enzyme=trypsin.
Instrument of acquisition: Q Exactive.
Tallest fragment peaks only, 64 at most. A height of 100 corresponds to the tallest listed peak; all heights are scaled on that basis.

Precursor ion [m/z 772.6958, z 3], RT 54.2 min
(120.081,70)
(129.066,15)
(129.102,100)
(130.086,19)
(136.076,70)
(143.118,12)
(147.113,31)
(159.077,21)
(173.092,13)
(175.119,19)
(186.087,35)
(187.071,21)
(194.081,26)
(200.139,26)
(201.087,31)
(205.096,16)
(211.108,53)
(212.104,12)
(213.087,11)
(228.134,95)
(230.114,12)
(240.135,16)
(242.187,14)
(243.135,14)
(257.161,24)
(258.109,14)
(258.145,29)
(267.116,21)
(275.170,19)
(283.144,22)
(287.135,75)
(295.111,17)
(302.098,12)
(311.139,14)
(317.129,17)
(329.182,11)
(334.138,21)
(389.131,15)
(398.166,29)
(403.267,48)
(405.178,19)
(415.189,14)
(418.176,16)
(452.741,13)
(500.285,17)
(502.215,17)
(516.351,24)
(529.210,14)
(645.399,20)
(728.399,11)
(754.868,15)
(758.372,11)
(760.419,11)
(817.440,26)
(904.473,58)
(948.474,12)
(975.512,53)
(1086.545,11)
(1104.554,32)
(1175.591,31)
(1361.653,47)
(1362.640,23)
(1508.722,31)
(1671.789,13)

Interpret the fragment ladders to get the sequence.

The precursor m/z of 772.6958 at charge 3+ translates to a neutral mass of 2315.066 Da.

y series, C-terminal end first, starting from the mass of water plus a proton (19.018):
y1 147.113: +128.095 = K
y2 275.170: +128.057 = Q
y3 403.267: +128.097 = K
y4 516.351: +113.084 = L/I
y5 645.399: +129.048 = E
y6 760.419: +115.020 = D
y7 817.440: +57.021 = G
y8 904.473: +87.033 = S
y9 975.512: +71.039 = A
y10 1104.554: +129.042 = E
y11 1175.591: +71.037 = A
y ion 1361.653: +186.062 = maybe W, or A + D, or E + G; order not shown
y ion 1508.722: +147.069 = F
y ion 1671.789: +163.067 = Y
From the last y ion up to MH+: 644.28 = a stretch that the mass alone does not identify

Starting from a proton (1.007), the b series reads from the N-terminus:
b2 228.134: +227.127 = maybe A + R, or L/I + N, or Q + V; order not shown
b3 329.182: +101.048 = T

Across the two ladders, b 329.182 to the complement of y 1671.789: 316.11 = a stretch that the mass alone does not identify

Sequence with mass gaps: [227.127 Da]T[316.11 Da]YF[186.062 Da]AEASGDELKQK. Mass does not tell L from I, so L stands for either.

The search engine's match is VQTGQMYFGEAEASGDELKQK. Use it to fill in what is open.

VQ weighs 227.127, for the gap of 227.127.
GQM weighs 316.121, for the gap of 316.11.
GE weighs 186.064, for the gap of 186.062.
The whole peptide comes to 2315.074 Da, against 2315.066 measured.

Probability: 0.99
Assignments:
Imm-F: 120.081
y1-H2O: 129.102
y1-NH3: 130.086
Imm-Y: 136.076
y1: 147.113
internal TG: 159.077
internal EA-CO: 173.092
internal GQ: 186.087
internal GE: 187.071
a2: 200.139
internal EA: 201.087
internal FG: 205.096
b2-NH3: 211.108
internal QT-H2O: 212.104
b2: 228.134
internal QT: 230.114
internal LK: 242.187
internal EL: 243.135
y2-H2O: 257.161
internal GEA: 258.109
y2-NH3: 258.145
internal MY-CO: 267.116
y2: 275.170
internal YF-CO: 283.144
internal QTG: 287.135
internal MY: 295.111
internal GDE: 302.098
internal YF: 311.139
internal GQM: 317.129
b3: 329.182
internal FGE: 334.138
internal SGDE: 389.131
y3: 403.267
internal FGEA: 405.178
internal TGQM: 418.176
y8 2+: 452.741
y4: 516.351
y5: 645.399
y14 2+: 754.868
y6: 760.419
y7: 817.440
y8: 904.473
y9: 975.512
y10-H2O: 1086.545
y10: 1104.554
y11: 1175.591
y13: 1361.653
y14: 1508.722
y15: 1671.789